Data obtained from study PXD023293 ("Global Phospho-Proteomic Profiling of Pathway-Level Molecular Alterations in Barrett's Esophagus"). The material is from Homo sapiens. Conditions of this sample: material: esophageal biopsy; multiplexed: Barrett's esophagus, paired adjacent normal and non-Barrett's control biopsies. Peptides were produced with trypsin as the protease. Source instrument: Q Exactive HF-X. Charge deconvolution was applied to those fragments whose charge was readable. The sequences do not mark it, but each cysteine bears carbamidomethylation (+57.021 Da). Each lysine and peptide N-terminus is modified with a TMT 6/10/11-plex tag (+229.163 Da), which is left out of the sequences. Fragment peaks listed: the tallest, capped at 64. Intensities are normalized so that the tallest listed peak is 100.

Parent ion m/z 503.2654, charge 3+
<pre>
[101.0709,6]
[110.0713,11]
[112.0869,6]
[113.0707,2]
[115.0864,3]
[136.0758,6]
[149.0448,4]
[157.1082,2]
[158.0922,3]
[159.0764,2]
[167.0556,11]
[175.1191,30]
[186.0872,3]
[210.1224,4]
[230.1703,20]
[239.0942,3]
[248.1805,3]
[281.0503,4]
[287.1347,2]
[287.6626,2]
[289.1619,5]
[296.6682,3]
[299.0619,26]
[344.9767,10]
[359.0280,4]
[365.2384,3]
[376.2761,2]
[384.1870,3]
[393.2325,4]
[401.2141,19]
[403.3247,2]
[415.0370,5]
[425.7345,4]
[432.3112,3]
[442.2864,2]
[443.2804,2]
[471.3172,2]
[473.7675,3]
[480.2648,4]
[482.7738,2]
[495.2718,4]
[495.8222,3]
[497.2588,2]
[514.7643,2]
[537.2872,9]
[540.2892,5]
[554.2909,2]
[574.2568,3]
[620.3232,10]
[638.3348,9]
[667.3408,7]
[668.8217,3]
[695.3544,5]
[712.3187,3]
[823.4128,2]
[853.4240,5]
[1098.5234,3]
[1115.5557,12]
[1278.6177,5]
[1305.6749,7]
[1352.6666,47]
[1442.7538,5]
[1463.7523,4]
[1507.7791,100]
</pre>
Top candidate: YSGTGQQRPER
Estimated confidence: 0.99
Modifications: only the fixed ones
Formula: C60[13C]4H103N20[15N]O21
Calculated monoisotopic mass: 1506.7742 Da
Error: +0.1 ppm
Intensity explained: 57%
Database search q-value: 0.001
From protein: Collagen alpha-1(VI) chain (COL6A1, P12109)
Neutral mass: 1506.774 Da
Specificity: one end was not made by the enzyme
Order not fixed by the main ion series: Q7-R8, P9-E10
Ions assigned: {"175.1191": "y1", "401.2141": "y3", "514.7643": "y9++", "1115.5557": "y10", "393.2325": "b1", "480.2648": "b2", "537.2872": "b3", "638.3348": "b4", "695.3544": "b5", "823.4128": "b6", "554.2909": "b8++", "667.3408": "b10++", "157.1082": "y1-H2O", "158.0922": "y1-NH3", "287.1347": "y2-NH3", "384.1870": "y3-NH3", "540.2892": "y4-NH3", "853.4240": "y7-NH3", "1098.5234": "y10-NH3", "620.3232": "b4-H2O", "365.2384": "a1", "497.2588": "p-H2O+++", "1507.7791": "p", "101.0709": "immonium Q", "112.0869": "immonium R-NH3", "136.0758": "immonium Y", "230.1703": "intact tag"}